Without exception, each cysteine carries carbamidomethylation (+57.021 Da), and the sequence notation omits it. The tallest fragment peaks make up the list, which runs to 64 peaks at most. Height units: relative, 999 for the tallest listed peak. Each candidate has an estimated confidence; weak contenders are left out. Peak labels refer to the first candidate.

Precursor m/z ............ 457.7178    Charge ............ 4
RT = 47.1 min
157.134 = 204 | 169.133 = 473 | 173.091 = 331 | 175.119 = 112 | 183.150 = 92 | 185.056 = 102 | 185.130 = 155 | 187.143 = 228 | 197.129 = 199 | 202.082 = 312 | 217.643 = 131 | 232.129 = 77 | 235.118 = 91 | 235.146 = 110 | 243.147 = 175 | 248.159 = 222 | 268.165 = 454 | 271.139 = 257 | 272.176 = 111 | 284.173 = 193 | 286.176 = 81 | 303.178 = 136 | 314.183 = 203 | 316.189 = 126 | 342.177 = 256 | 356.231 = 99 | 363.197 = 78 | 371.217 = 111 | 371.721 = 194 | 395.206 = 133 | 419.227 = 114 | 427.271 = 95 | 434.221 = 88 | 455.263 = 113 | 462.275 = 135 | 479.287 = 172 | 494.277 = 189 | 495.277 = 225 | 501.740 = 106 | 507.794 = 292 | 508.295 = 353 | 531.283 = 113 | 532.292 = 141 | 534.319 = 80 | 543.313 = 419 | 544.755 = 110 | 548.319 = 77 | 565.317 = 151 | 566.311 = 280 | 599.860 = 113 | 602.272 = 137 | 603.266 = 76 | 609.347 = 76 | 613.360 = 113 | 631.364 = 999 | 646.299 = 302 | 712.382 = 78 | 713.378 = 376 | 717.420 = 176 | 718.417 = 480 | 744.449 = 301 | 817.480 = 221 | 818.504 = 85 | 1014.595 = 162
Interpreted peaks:
mz,ion
363.20,b3
434.22,y4
462.28,b4
544.76,y10++
602.27,y11++
646.30,y6
Candidate sequences: {"AKYVYDSAFHPDTGEK": 0.90}
Chemical formula: C83H118N20O27
Explained intensity: 7%
Bond coverage: 6 of 15
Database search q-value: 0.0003

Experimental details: Sample source (organism): Cricetulus griseus. Sample details: strain: CHO-K1 (monoclonal antibody producing); material: cells; medium: SFM-II; treatment: temperature shift to 31 °C. The sample was digested using trypsin. Run on Orbitrap Eclipse, fragmented with HCD.